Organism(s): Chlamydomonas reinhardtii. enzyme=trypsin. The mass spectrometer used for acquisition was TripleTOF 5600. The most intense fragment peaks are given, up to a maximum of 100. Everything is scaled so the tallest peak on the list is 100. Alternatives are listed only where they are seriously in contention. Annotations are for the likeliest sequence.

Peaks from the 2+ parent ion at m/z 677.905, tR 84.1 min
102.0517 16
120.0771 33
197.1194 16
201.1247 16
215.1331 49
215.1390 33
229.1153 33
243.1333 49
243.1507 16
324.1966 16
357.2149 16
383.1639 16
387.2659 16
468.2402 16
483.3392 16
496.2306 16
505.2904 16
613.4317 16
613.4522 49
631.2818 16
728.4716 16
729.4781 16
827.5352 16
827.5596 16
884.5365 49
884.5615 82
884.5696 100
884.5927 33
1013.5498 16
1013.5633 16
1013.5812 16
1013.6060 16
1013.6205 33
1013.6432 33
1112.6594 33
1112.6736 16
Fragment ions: 387.2659 = y3 | 613.4317 = y5 | 728.4716 = y6 | 827.5352 = y7 | 884.5615 = y8 | 1013.6060 = y9 | 1112.6736 = y10 | 243.1333 = b2 | 324.1966 = b3-H2O | 215.1390 = a2
Shortlist:
- ELVEGVDILIVR: 99%
PTMs: none
Calculated monoisotopic mass: 1353.7868 Da
Matched intensity: 28%
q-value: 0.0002
Protein: 3-isopropylmalate dehydrogenase (CHLRE_07g325400v5, A8I7N8)
Protein positions: 163-174
Precursor neutral mass: 1353.795 Da
Order not fixed by the main ion series: E1-L2, I10-R12